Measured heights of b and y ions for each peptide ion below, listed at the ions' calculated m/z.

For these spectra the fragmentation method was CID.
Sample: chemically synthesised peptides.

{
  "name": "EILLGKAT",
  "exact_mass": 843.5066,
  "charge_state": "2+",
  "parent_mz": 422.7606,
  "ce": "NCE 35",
  "mass_to_charge": [191.103,243.134,301.697,319.198,356.218,358.239,363.231,376.219,469.302,489.303,602.387,654.419,725.456],
  "RelativeIntensity": [3,10,14,14,6,2,1,100,7,27,25,2,4],
  "label": ["y2","b2","y6 2+","y3","b3","y7 2+","b7 2+","y4","b4","y5","y6","b6","b7"]
}

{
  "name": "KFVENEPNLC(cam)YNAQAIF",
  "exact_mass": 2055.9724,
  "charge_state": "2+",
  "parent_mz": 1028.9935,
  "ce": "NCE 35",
  "mass_to_charge": [375.239,478.266,504.282,549.303,618.325,663.346,697.824,747.367,754.846,790.364,826.409,844.420,854.393,889.912,946.454,958.463,986.440,1071.547,1099.524,1213.567,1231.578,1310.620,1394.641,1439.662,1508.684,1553.705,1579.721,1682.748,1707.780,1778.817,1781.816],
  "RelativeIntensity": [2,4,4,3,5,3,3,32,2,9,14,4,17,94,100,5,13,29,3,2,19,32,16,3,8,3,11,3,6,2,1],
  "label": ["b3","y4","b4","y5","b5","y6","b11 2+","b6","b12 2+","b13 2+","y7","b7","b14 2+","b15 2+","b16 2+","b8","y8","b9","y9","y10","b10","y11","b11","y12","b12","y13","b13","y14","b14","b15","y15"]
}

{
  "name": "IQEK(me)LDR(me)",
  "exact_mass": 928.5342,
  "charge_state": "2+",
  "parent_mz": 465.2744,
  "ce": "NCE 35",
  "mass_to_charge": [189.135,242.150,280.182,304.162,344.703,371.193,408.732,417.246,513.303,559.356,626.387,688.399,741.414,816.457],
  "RelativeIntensity": [73,23,12,8,14,12,81,27,1,35,7,79,100,5],
  "label": ["y1","b2","y4 2+","y2","y5 2+","b3","y6 2+","y3","b4","y4","b5","y5","b6","y6"]
}